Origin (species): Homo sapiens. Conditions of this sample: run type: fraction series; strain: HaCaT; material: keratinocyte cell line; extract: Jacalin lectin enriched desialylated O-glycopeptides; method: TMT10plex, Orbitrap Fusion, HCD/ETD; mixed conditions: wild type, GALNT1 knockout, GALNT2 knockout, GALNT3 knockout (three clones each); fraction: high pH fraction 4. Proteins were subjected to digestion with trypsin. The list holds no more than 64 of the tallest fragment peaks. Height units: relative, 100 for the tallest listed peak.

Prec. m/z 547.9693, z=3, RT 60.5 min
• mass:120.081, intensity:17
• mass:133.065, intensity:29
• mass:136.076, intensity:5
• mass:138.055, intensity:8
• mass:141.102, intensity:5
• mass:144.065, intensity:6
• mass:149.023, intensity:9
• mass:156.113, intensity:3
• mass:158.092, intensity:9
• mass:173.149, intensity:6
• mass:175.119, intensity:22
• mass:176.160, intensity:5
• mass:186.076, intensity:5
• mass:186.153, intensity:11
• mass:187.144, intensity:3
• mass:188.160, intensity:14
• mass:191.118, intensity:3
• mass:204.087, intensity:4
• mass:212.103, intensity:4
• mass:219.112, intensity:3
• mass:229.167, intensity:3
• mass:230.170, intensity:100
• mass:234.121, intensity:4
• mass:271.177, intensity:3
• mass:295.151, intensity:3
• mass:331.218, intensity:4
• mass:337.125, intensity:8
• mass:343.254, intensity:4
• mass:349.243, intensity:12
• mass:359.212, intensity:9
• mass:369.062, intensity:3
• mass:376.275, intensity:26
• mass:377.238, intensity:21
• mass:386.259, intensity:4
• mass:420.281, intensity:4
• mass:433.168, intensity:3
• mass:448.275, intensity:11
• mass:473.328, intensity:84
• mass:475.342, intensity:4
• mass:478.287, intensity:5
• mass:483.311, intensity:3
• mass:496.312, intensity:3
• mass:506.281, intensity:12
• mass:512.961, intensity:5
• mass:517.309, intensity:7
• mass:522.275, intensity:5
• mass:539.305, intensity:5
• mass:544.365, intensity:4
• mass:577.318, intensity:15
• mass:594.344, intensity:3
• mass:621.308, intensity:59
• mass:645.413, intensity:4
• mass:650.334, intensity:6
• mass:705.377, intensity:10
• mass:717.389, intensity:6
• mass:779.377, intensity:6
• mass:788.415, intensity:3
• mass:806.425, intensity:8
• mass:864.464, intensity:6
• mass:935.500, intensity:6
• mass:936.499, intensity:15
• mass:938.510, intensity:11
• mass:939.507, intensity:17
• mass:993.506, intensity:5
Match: (tmt)-EYQELM(ox)NIK(tmt) (0.90)
Modifications: a TMT 6/10/11-plex tag on the N-terminus, oxidation on M6 and a TMT 6/10/11-plex tag on K9
Molecular formula: C67[13C]8H122N14[15N]2O22S
Calculated mass: 1640.8849 Da
Share of listed intensity explained: 23%
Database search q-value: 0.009
From protein: Keratin, type II cytoskeletal 75 (KRT75, O95678)
Residues: 433-441
Protein's organism: Homo sapiens
Order taken from the database: L5-I8
What each peak is:
m/z 136.08: Y immonium
m/z 230.17: whole tag
m/z 331.22: a1
m/z 359.21: b1
m/z 376.28: y1
m/z 522.28: b2
m/z 650.33: b3
m/z 779.38: b4